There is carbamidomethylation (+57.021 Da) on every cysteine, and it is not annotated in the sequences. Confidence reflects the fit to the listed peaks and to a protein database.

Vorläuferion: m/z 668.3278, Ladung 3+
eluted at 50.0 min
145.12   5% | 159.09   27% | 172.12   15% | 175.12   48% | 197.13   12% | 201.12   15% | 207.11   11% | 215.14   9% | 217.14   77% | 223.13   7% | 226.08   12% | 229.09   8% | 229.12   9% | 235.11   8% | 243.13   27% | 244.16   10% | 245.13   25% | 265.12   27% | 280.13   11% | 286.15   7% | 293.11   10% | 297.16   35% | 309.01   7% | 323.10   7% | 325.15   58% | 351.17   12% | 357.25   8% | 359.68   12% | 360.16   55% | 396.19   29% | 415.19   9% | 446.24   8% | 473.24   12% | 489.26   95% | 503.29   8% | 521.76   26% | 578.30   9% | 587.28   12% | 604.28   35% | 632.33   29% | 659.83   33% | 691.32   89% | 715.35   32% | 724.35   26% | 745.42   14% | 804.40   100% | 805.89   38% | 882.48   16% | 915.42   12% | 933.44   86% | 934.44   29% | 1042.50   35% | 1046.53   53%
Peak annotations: 175.12 y1 +R | 489.26 y3 +WQ | 604.28 y4 +D | 691.32 y5 +S | 804.40 y6 +L | 933.44 y7 +E | 1046.53 y8 +L | 245.13 b2 +ML | 360.16 b3 +D | 473.24 b4 +I | 587.28 b5 +N | 286.15 y2-17 | 915.42 y7-18 | 217.14 a2 | 201.12 internal-LS | 215.14 internal-LE-28 | 229.09 internal-NN | 229.12 internal-LD | 243.13 internal-LE | 159.09 imm(W)
Match: MLDINNQQLELSDWQR
How sure: very strong
Close rivals: none found
Modified residues: none; Chemical formula: C85H135N25O29S; Precursor error: +1.9 ppm; Intensity explained: 57%; Bond coverage: 11 of 15; Stretches of unproven order: M1-L2, N6-Q8, W14-Q15

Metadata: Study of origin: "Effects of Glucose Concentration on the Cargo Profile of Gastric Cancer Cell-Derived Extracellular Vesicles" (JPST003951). Sample species: Mus musculus. The proteins were cleaved with trypsin. The measurements were made on Q Exactive.